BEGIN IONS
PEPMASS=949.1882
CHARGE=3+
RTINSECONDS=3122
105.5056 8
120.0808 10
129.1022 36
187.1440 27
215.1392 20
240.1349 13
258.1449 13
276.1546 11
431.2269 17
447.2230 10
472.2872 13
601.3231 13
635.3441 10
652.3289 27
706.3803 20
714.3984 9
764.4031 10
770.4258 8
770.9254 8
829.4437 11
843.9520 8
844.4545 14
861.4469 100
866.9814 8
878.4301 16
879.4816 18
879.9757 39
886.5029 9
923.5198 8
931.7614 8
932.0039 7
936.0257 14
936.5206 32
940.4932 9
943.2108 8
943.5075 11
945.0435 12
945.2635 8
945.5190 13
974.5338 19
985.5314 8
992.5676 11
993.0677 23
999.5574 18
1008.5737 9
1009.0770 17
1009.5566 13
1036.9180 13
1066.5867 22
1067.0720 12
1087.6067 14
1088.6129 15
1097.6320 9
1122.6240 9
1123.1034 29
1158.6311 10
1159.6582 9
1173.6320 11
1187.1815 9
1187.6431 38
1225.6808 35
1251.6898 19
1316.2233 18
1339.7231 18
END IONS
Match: TLEKEIDLAREIQ[+0.9840]FALLPYEIPSR
Confidence: 0.75
Peak identities: 861.45 [y7] | 879.98 [b15++] | 1187.64 [b20++] | 936.52 [b16++] | 1123.10 [b19++] | 187.14 [a2] | 993.07 [b17++] | 1066.59 [y18++] | 706.38 [b12++] | 215.14 [b2] | 1251.69 [y21++] | 974.53 [y8] | 1316.22 [y22++] | 431.23 [y7++] | 1009.08 [y17++] | 1088.61 [y9 iso1] | 844.45 [b14++] | 1087.61 [y9] | 472.29 [y4] | 258.14 [int. EK] | 240.13 [int. EK-H2O] | 601.32 [b5] | 829.44 [b7] | 943.51 [precursor-NH3+++] | 764.40 [y6] | 1158.63 [y10] | 120.08 [F immonium] | 714.40 [b6] | 770.93 [b13++]

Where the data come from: The specimen is from Akkermansia muciniphila ATCC BAA-835. Recorded for this sample: strain: MucT (ATCC BAA-835); material: cells; medium: basal medium; treatment: vehicle control; time: 21 h. The digestion used trypsin. MS2 spectra: HCD, acquired on Orbitrap Exploris 480.